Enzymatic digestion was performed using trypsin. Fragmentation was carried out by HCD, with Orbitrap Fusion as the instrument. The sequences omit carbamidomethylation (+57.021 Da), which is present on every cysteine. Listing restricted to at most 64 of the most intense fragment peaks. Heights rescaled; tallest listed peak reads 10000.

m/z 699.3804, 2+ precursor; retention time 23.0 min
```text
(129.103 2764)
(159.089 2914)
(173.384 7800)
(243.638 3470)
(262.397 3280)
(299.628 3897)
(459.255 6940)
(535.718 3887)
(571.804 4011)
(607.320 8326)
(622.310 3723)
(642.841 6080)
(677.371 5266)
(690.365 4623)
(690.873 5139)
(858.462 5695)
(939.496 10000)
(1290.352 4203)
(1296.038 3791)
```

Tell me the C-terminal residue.
It is lysine (K).

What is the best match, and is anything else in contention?
LAANGLHVYPTNK
Confidence: 99%

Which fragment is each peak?
y4	459.26
y5	622.31
y7	858.46
y10 2+	571.80
y11 2+	607.32
y12 2+	642.84
b7	677.37
b9	939.50
y1-H2O	129.10
parent-H2O 2+	690.37
parent-NH3 2+	690.87

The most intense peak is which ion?
m/z 939.496, ion b9, the first 9 residues (LAANGLHVY), charge 1+.

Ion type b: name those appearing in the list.
b7 and b9.

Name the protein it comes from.
Putative 2-aminoethylphosphonate-binding periplasmic protein (phnS, A0A0D8FUI5), residues 210 to 222.